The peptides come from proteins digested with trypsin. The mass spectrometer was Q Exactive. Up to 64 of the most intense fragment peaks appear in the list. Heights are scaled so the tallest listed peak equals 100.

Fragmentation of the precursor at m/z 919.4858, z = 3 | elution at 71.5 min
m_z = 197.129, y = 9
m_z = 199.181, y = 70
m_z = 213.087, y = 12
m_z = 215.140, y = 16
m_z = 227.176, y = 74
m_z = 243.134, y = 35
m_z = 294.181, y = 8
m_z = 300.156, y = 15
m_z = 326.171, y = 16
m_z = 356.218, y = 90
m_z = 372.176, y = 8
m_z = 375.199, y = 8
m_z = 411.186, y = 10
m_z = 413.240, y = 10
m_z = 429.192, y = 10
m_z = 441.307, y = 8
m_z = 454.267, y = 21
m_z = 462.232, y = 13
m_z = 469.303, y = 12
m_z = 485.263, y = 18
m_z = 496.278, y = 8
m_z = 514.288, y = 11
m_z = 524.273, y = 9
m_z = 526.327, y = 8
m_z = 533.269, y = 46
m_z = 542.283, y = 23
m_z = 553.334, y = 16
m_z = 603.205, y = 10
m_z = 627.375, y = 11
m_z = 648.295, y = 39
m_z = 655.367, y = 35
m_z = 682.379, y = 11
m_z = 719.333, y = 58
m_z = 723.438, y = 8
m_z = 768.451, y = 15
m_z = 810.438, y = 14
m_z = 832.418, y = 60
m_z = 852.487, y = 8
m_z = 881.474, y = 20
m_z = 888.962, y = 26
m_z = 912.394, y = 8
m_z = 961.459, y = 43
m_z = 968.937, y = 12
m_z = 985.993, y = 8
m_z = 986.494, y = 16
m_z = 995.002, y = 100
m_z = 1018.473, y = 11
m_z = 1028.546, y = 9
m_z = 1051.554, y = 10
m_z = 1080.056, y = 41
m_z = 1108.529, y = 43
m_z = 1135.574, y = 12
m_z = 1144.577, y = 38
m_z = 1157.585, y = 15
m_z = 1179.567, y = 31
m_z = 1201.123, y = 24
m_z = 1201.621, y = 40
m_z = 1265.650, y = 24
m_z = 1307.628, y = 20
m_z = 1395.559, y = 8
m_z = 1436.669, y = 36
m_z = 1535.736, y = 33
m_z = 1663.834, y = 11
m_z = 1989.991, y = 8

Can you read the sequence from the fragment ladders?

For precursor m/z 919.4858 and charge 3+: neutral mass 2755.436 Da.

y ions in order from the C-terminus, measured from water plus a proton (19.018):
y(n) 375.199: +356.181 = a stretch that the mass alone does not identify
y(n) 462.232: +87.033 = S
y(n) 533.269: +71.037 = A
y(n) 648.295: +115.026 = D
y(n) 719.333: +71.038 = A
y(n) 832.418: +113.085 = L/I
y(n) 961.459: +129.041 = E
y(n) 1108.529: +147.070 = F
y(n) 1179.567: +71.038 = A
y(n) 1307.628: +128.061 = Q
y(n) 1436.669: +129.041 = E
y(n) 1535.736: +99.067 = V
y(n) 1663.834: +128.098 = K
Spacing between the final y ion and MH+: 1092.61 = a stretch that the mass alone does not identify

From a start of one proton (1.007), the b ions read from the N-terminal end:
b2 227.176: +226.169 = perhaps L/I + L/I
b3 356.218: +129.042 = E
b4 469.303: +113.085 = L/I
b(n) 655.367: +186.064 = a gap consistent with W, or A + D, or E + G
b(n) 768.451: +113.084 = L/I

From b 768.451, y 1663.834 and the neutral mass: 325.17 = a stretch that the mass alone does not identify

Partial sequence: <226.169>EL<186.064>L<325.17>KVEQAFELADAS<356.181>. L = Leu or Ile.

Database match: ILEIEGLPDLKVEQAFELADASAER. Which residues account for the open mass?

IL accounts for the 226.169 gap (calc. 226.168).
EG accounts for the 186.064 gap (calc. 186.064).
PDL accounts for the 325.17 gap (calc. 325.164).
AER accounts for the 356.181 gap (calc. 356.181).
Peptide mass: 2755.428 Da (calculated).

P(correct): 0.99
Fragment assignments: 995.002 y18^2+, 356.218 b3, 227.176 b2, 199.181 a2, 832.418 y8, 719.333 y7, 533.269 y5, 1108.529 y10, 961.459 y9, 1080.056 y20^2+, 1201.621 y22^2+ 13C, 648.295 y6, 1144.577 y21^2+, 1436.669 y13, 243.134 int(LE), 655.367 b6, 1535.736 y14, 1179.567 y11, 888.962 y16^2+, 1265.650 y23^2+, 1201.123 y22^2+, 454.267 int(PDLK), 1307.628 y12, 485.263 int(LEIE), 326.171 int(LPD), 215.140 int(LE-CO), 986.494 y18-NH3^2+, 553.334 int(PDLKV), 300.156 int(IEG), 768.451 b7, 462.232 y4, 1135.574 y21-H2O^2+, 213.087 int(PD), 469.303 b4, 627.375 a6, 682.379 int(PDLKVE), 1663.834 y15, 413.240 int(IEGL), 429.192 int(EIEG), 441.307 a4, 372.176 int(EIE), 985.993 y18-H2O^2+, 375.199 y3